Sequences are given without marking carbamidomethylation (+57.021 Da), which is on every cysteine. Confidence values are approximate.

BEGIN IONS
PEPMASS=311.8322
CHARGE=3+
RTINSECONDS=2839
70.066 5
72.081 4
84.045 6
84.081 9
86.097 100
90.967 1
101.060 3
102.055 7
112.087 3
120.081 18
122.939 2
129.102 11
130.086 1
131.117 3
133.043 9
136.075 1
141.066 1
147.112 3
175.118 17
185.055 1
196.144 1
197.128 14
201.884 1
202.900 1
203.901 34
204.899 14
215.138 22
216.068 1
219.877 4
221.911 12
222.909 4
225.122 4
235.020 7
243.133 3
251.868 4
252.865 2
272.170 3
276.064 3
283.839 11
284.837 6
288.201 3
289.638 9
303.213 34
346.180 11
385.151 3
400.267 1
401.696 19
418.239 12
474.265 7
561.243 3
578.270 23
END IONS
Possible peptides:
- LELCDKR - 99%
Calculated monoisotopic mass: 932.4750 Da
Error: -0.2 ppm
Marked peaks: y1 +R (175.118); y2 +K (303.213); y3 +D (418.239); y4 +C (578.270); y4++ (289.638); y5++ +L (346.180); b2 +LE (243.133); y4-NH3 (561.243); y6-H2O++ (401.696); b2-H2O (225.122); a2 (215.138); internal CD (276.064); Imm-E-H2O (84.045); Imm-K-NH3 (84.081); Imm-L/I (86.097); Imm-E (102.055); Imm-R-NH3 (112.087); Imm-C(cam) (133.043)

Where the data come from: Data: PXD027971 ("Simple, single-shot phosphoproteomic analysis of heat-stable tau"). Species listed for the study: Macaca mulatta and Rattus norvegicus. Sample details: material: dorsolateral prefrontal cortex; time: 28.6 years of age; age group: aged; extract: heat-stable fraction, total lysate (unenriched). The enzyme used for digestion was trypsin. Recorded on Q Exactive.